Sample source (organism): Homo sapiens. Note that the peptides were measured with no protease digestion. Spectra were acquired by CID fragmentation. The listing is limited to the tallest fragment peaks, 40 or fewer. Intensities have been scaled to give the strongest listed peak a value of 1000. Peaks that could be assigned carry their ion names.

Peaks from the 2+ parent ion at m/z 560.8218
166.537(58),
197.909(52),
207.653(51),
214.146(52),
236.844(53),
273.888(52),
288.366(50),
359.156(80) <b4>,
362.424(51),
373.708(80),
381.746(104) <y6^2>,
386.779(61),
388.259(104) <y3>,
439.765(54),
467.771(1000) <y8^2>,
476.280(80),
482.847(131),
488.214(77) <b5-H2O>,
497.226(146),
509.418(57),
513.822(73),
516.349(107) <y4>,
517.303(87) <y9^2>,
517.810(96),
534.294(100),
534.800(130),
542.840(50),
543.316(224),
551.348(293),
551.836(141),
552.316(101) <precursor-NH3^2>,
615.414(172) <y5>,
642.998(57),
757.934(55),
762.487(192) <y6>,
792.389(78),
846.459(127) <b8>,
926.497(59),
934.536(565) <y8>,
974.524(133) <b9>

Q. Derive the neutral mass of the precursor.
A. Taking the proton mass 1.00728 off the m/z and then multiplying by 2 gives 1119.629 Da.

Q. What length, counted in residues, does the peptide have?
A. The peptide has 10 residues.

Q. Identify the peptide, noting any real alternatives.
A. {"SVGDFVKIQK": 0.99}

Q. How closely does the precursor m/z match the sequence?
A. Expected m/z 560.8217; deviation +0.2 ppm.

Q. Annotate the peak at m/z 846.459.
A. The ion b8 gives the peak at m/z 846.459; it corresponds to the first 8 residues (SVGDFVKI), charge 1+.